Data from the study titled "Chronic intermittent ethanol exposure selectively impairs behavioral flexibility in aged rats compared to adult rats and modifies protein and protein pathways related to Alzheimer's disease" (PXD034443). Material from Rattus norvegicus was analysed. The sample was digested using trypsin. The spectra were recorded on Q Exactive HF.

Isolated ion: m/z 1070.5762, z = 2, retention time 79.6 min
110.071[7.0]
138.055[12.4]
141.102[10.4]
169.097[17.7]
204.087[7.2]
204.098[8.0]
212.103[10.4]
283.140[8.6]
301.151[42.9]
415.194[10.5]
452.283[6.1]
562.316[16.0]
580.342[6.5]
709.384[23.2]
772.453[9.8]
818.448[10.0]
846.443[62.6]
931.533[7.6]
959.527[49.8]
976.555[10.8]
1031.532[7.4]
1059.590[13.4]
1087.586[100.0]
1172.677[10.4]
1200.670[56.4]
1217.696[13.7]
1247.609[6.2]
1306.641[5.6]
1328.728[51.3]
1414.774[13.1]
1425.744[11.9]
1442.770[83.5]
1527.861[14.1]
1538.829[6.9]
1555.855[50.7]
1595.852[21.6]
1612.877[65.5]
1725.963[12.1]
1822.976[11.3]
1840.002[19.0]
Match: (tmtpro)-FQEHLQLQNLGINPAN
Confidence: 99%
Intensity explained: 90% | Cleavages seen: 14 of 15 | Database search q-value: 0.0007 | Protein match: Clathrin heavy chain 1 (Cltc, P11442) | Protein positions: 9-24 | Protein's organism: Rattus norvegicus | Observed mass: 2139.138 Da | Specificity: one end was not made by the enzyme | Order not shown by the fragments: A15-N16
Ion assignments:
- y2, 204.098
- y3, 301.151
- y4, 415.194
- b1, 452.283
- b2, 580.342
- b3, 709.384
- b4, 846.443
- b5, 959.527
- b6, 1087.586
- b7, 1200.670
- b8, 1328.728
- b9, 1442.770
- b10, 1555.855
- b11, 1612.877
- b12, 1725.963
- b13, 1840.002
- y3-H2O, 283.140
- b9-NH3, 1425.744
- b10-NH3, 1538.829
- b11-NH3, 1595.852
- b13-NH3, 1822.976
- a4, 818.448
- a5, 931.533
- a6, 1059.590
- a7, 1172.677
- a9, 1414.774
- a10, 1527.861
- int PA-CO, 141.102
- int PA, 169.097
- int NP, 212.103
- immonium H, 110.071